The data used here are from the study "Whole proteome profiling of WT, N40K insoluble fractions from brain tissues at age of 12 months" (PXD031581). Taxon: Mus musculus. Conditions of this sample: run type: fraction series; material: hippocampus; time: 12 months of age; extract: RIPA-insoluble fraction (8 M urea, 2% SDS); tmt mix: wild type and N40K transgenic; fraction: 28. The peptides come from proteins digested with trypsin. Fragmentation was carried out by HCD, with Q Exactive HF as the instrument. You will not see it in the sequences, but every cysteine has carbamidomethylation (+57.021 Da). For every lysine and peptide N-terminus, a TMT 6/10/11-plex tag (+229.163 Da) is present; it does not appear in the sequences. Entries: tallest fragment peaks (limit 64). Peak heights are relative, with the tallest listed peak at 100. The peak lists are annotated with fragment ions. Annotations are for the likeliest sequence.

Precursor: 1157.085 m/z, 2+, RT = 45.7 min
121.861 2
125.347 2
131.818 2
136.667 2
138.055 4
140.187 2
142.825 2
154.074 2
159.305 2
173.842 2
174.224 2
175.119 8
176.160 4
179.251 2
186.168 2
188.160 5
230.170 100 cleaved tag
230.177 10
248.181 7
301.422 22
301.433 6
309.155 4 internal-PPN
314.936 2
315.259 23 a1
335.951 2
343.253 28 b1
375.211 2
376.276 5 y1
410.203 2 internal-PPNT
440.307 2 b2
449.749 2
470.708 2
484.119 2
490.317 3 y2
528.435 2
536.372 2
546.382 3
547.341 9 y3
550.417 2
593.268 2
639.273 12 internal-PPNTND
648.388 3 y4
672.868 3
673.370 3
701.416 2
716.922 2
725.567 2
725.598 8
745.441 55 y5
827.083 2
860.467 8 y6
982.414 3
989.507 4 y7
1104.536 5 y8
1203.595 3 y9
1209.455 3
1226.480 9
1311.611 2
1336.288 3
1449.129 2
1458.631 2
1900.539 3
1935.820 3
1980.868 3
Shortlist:
  LPPNTNDEVDEDPTGNK (confidence 99%)
PTMs: only the fixed ones
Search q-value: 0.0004
Neutral mass: 2312.155 Da
Order taken from the database: P3-E8